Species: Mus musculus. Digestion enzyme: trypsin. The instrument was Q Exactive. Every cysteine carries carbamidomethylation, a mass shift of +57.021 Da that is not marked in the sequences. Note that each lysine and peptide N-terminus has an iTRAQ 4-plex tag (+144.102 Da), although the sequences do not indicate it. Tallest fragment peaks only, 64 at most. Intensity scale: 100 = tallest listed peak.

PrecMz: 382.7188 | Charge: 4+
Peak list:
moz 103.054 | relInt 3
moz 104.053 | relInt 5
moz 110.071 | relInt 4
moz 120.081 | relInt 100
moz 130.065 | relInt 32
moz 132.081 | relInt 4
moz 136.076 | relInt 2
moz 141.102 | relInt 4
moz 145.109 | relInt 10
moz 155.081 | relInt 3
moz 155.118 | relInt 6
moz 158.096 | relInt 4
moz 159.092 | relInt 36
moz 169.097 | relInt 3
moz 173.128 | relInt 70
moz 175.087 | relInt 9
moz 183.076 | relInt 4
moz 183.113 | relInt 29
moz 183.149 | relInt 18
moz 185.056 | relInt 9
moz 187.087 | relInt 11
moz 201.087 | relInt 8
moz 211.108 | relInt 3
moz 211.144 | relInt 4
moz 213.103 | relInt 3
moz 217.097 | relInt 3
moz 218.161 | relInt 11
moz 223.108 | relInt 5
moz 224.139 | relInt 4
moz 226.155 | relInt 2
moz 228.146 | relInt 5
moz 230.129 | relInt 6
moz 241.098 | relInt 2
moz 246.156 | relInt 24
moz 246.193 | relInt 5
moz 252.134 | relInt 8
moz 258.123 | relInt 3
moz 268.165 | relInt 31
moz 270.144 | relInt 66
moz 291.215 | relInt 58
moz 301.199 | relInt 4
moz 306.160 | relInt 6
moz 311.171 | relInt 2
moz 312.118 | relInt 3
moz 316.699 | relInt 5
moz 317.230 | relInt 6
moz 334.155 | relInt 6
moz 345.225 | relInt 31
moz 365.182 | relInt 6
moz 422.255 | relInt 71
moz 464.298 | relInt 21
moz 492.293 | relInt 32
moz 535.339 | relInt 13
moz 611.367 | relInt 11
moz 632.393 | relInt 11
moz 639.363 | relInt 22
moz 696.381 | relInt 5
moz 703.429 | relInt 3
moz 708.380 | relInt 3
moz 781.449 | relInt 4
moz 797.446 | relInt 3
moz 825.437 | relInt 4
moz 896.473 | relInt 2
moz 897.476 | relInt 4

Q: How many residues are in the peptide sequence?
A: It contains 10 residues.

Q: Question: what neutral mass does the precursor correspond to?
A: M = (m/z − 1.00728) × 4 = 1526.846 Da.

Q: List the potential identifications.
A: TVFFWAPIMK
Probability: 0.90
Runners-up: n/a

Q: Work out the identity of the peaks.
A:
291.215  y1
422.255  y2
535.339  y3
632.393  y4
316.699  y4(2+)
703.429  y5
246.156  b1
345.225  b2
492.293  b3
639.363  b4
825.437  b5
896.473  b6
218.161  a1
317.230  a2
464.298  a3
611.367  a4
797.446  a5
141.102  internal AP-CO
169.097  internal AP
183.149  internal PI-CO
211.144  internal PI
230.129  internal WA-CO
258.123  internal WA
306.160  internal FW-CO
334.155  internal FW
104.053  imm. M
120.081  imm. F
159.092  imm. W
145.109  intact tag

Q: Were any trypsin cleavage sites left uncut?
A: Missed cleavages: none.

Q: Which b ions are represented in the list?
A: b1, b2, b3, b4, b5 and b6.

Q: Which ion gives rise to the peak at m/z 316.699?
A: Identity of m/z 316.699: y4(2+) - the last 4 residues (PIMK), charge 2+.

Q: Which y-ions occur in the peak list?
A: y1, y2, y3, y4 and y5.